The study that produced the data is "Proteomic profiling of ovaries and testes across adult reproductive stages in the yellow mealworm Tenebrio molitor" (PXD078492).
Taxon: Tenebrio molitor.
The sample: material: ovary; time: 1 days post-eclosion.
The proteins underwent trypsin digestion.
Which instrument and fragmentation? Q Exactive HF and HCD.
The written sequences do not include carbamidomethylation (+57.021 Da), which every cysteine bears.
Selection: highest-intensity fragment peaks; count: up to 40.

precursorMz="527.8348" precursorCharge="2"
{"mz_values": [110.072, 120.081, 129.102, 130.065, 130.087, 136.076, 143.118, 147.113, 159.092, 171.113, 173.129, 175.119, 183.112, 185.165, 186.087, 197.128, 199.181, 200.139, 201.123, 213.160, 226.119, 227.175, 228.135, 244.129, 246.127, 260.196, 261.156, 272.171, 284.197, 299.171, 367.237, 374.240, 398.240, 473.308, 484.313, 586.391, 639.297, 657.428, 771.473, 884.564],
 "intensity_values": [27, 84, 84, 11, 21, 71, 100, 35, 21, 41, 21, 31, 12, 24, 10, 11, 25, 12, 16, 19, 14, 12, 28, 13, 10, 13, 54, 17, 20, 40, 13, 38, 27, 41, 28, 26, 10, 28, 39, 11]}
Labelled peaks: [(147.11, "y1 +K"), (261.16, "y2 +N"), (374.24, "y3 +I"), (473.31, "y4 +V"), (586.39, "y5 +I"), (657.43, "y6 +A"), (771.47, "y7 +N"), (884.56, "y8 +L"), (171.11, "b2 +GL"), (284.20, "b3 +L"), (398.24, "b4 +N"), (129.10, "y1-H2O"), (130.09, "y1-NH3"), (244.13, "y2-NH3"), (143.12, "a2"), (185.17, "internal IV-CO"), (186.09, "internal NA"), (199.18, "internal LL-CO"), (200.14, "internal LN-CO"), (213.16, "internal IV"), (227.18, "internal LL"), (228.14, "internal LN"), (299.17, "internal LNA")]
Best candidate: GLLNAIVINK
P(correct): 0.99
Molecular formula: C48H87N13O13 | Monoisotopic mass: 1053.6546 Da | Precursor mass error: +0.4 ppm | Cleavages seen: 8 of 9 | From protein: Ornithine aminotransferase (GEV33_012668, A0A8J6H9W9) | Taxon: Tenebrio molitor | Precursor neutral mass: 1053.655 Da | Stretches of unproven order: G1-L2